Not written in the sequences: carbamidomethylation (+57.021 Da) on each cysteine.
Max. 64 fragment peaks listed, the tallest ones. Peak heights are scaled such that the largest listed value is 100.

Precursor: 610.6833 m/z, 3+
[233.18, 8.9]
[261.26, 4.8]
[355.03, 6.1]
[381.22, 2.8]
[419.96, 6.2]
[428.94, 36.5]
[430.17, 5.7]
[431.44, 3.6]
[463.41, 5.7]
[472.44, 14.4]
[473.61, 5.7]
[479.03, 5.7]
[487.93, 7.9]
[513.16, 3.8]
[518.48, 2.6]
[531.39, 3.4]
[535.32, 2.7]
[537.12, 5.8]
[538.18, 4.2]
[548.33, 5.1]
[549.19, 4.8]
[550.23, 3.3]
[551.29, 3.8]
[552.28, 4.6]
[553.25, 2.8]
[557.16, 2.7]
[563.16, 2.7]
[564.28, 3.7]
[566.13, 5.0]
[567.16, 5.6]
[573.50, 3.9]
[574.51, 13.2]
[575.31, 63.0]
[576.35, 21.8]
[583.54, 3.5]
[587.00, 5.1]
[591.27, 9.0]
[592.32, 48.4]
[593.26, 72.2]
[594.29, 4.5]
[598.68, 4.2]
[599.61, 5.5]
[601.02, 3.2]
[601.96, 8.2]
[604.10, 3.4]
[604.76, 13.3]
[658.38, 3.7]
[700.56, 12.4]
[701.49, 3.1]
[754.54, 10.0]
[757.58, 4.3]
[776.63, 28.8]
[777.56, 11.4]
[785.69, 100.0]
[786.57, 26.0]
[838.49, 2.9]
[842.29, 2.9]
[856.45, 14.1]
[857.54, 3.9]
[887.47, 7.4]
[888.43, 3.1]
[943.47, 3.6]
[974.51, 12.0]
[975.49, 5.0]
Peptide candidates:
1. FLGLNDKVSPTADLIVK | very high
Mods: none
Precursor mass error: -1.0 ppm
Explained intensity: 39%
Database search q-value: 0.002
Organism: Borreliella burgdorferi
Labelled peaks:
[233.18, 8.9] = a2
[261.26, 4.8] = b2
[355.03, 6.1] = none
[381.22, 2.8] = none
[419.96, 6.2] = none
[428.94, 36.5] = y8^2
[430.17, 5.7] = none
[431.44, 3.6] = none
[463.41, 5.7] = none
[472.44, 14.4] = y4 or y9^2
[473.61, 5.7] = none
[479.03, 5.7] = none
[487.93, 7.9] = b9^2
[513.16, 3.8] = none
[518.48, 2.6] = none
[531.39, 3.4] = none
[535.32, 2.7] = none
[537.12, 5.8] = none
[538.18, 4.2] = none
[548.33, 5.1] = none
[549.19, 4.8] = none
[550.23, 3.3] = none
[551.29, 3.8] = none
[552.28, 4.6] = none
[553.25, 2.8] = none
[557.16, 2.7] = none
[563.16, 2.7] = none
[564.28, 3.7] = none
[566.13, 5.0] = none
[567.16, 5.6] = none
[573.50, 3.9] = none
[574.51, 13.2] = none
[575.31, 63.0] = none
[576.35, 21.8] = none
[583.54, 3.5] = none
[587.00, 5.1] = none
[591.27, 9.0] = none
[592.32, 48.4] = none
[593.26, 72.2] = none
[594.29, 4.5] = none
[598.68, 4.2] = none
[599.61, 5.5] = none
[601.02, 3.2] = none
[601.96, 8.2] = none
[604.10, 3.4] = none
[604.76, 13.3] = prec-18^3
[658.38, 3.7] = y6
[700.56, 12.4] = y13^2
[701.49, 3.1] = none
[754.54, 10.0] = none
[757.58, 4.3] = none
[776.63, 28.8] = y15-18^2
[777.56, 11.4] = none
[785.69, 100.0] = y15^2
[786.57, 26.0] = none
[838.49, 2.9] = none
[842.29, 2.9] = none
[856.45, 14.1] = y8
[857.54, 3.9] = y8+i
[887.47, 7.4] = b8
[888.43, 3.1] = b8+i
[943.47, 3.6] = y9
[974.51, 12.0] = b9
[975.49, 5.0] = b9+i

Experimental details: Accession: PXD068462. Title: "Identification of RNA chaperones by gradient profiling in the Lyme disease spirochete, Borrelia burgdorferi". Origin (species): Borreliella burgdorferi. Cell lysate separated on 10-40% glycerol gradient into 20 fractions; filter-aided SDS/urea digestion with trypsin, C18 desalting; nanoAcquity BEH C18 nanoLC, LTQ Orbitrap Velos, top-10 data-dependent CID, label-free. Sample conditions: run type: fraction series; strain: B31-5A4; material: cell lysate; medium: BSK-II medium; extract: glycerol gradient 10-40% fraction; fraction: fraction 3. Proteins were proteolysed with trypsin. Fragmentation: CID; instrument: LTQ Orbitrap Velos. Fragment tolerance: 0.5 m/z.